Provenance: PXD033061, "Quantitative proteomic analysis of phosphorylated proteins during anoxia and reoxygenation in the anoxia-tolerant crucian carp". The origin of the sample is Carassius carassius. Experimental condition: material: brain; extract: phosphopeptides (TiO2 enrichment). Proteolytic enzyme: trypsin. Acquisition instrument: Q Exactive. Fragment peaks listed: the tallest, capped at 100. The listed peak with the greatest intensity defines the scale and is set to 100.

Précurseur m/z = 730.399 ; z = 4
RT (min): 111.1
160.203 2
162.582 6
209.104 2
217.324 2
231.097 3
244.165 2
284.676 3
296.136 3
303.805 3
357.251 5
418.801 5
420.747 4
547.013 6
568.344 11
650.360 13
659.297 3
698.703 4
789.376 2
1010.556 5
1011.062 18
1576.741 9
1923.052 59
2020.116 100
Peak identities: 357.251 (y3); 1923.052 (y17); 2020.116 (y18); 1010.556 (y18++); 209.104 (b2); 296.136 (b3); 231.097 (internal ET)
Match: AHSLLFETPPEYQGSRPLPVTIQPLK (60%) or another sequence or form (40%)
Neutral mass: 2917.567 Da